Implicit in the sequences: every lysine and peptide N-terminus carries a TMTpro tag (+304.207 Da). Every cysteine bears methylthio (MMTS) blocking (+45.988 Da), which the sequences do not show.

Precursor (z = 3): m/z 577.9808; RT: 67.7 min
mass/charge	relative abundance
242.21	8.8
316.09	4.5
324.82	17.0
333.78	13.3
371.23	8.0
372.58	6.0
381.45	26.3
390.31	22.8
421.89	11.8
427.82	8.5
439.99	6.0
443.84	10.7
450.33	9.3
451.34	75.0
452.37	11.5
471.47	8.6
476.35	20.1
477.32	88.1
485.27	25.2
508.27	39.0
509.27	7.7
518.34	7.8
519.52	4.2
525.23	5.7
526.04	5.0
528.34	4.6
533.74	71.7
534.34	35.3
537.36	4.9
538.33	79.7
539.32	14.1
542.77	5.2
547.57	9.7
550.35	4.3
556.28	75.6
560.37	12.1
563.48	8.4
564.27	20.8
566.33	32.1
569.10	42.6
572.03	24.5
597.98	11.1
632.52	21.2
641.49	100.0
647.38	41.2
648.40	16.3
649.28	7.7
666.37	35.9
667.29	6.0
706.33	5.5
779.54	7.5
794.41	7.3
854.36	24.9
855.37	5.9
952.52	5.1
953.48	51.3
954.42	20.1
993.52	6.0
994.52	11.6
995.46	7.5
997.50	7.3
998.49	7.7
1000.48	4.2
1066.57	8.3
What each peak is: 451.34 [y1 +K] | 538.33 [y2 +S] | 666.37 [y3 +Q] | 779.54 [y4 +L] | 390.31 [y4 2+] | 439.99 [y5 2+ +V] | 569.10 [b2 +DC] | 854.36 [b5 +DGL] | 427.82 [b5 2+] | 953.48 [b6 +V] | 477.32 [b6 2+] | 1066.57 [b7 +L] | 533.74 [b7 2+] | 597.98 [b8 2+ +Q] | 641.49 [b9 2+ +S] | 632.52 [b9-H2O 2+] | 572.03 [precursor-H2O 3+] | 452.37 [y1 isotope] | 539.32 [y2 isotope] | 667.29 [y3 isotope] | 855.37 [b5 isotope] | 954.42 [b6 isotope]
Plausible peptides:
1. DCDGLVLQSK: confident
Calculated monoisotopic mass: 1730.9192 Da
Error: +0.8 ppm
Matched intensity: 56%
From protein: Netrin receptor UNC5C (UNC5C, O95185)
Taxon: Homo sapiens
Neutral mass: 1730.921 Da
Order taken from the database: D1-C2, D3-L5

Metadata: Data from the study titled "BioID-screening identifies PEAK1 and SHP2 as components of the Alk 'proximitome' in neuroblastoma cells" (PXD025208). The sample material stems from Homo sapiens. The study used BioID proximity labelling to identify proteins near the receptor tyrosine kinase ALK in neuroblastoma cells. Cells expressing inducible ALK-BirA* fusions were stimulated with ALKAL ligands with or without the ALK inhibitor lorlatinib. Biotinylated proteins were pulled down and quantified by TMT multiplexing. Streptavidin pull-down of biotinylated proteins, on-bead LysC/trypsin digestion, TMTpro 16-plex labelling, high-pH reversed-phase fractionation into 5 fractions; nanoLC C18 on Orbitrap Fusion Lumos, SPS-MS3 reporter quantitation. Conditions of this sample: strain: neuroblastoma cell line expressing inducible ALK-BirA*; material: cells; extract: streptavidin pull-down of biotinylated proteins. Enzyme used for proteolysis: trypsin. The spectra come from Orbitrap Fusion Lumos, and fragmentation was by CID. Fragment tolerance: 0.5 m/z.